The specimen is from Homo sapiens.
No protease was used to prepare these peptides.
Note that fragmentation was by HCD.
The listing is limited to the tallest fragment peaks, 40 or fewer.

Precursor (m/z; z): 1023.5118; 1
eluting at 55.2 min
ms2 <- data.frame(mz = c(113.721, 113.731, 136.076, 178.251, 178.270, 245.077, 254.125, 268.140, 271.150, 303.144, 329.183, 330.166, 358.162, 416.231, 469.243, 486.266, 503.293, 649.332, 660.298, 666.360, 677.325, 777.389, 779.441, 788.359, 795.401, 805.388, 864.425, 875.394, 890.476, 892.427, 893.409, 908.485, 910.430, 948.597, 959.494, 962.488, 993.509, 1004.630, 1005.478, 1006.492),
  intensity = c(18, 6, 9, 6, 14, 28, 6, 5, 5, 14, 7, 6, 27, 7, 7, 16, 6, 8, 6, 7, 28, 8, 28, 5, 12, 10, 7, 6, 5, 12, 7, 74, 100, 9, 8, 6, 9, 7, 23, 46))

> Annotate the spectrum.
503.293 is y4, 666.360 is y5 +Y, 779.441 is y6 +L, 908.485 is y7 +E, 245.077 is b2 +DE, 358.162 is b3 +L, 677.325 is b5 +YR, 805.388 is b6 +Q, 892.427 is b7 +S, 329.183 is y3-H2O, 486.266 is y4-NH3, 649.332 is y5-NH3, 890.476 is y7-H2O, 660.298 is b5-NH3, 788.359 is b6-NH3, 875.394 is b7-NH3, 330.166 is a3, 777.389 is a6, 864.425 is a7, 1006.492 is parent-NH3, 136.076 is immonium Y

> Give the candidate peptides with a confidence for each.
DELYRQSL
Reliability: 99%